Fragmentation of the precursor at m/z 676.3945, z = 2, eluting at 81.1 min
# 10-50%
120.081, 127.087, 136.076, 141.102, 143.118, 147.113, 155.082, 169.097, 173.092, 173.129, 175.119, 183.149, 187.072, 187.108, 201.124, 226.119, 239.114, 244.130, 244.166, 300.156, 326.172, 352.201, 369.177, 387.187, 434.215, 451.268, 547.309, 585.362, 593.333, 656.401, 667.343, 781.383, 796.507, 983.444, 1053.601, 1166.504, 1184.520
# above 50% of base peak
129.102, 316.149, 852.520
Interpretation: SLN(deam)ALPVAPLDIK (confident)
Elemental formula: C62H106N14O19
Precursor error: -1.1 ppm
Matched intensity: 45%
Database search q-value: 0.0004
Source protein: Angiotensinogen (agt, A0A8C4E112)
Protein's organism: Dicentrarchus labrax
Order not shown by the fragments: S1-L2, P6-V7, P9-I12
Labelled peaks: 852.52 -> y(8), 316.15 -> b(3), 129.10 -> y(1)-18, 585.36 -> y(5), 173.13 -> a(2), 387.19 -> b(4), 201.12 -> b(2), 369.18 -> b(4)-18, 656.40 -> y(6), 326.17 -> int. PLD, 147.11 -> y(1), 300.16 -> int. LN(deam)A, 593.33 -> int. PVAPLD

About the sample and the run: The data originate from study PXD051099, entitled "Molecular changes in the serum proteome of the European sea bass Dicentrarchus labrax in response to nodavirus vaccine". The sample analysed here came from Dicentrarchus labrax. The protease here was trypsin. The instrument in this experiment was Orbitrap Exploris 480.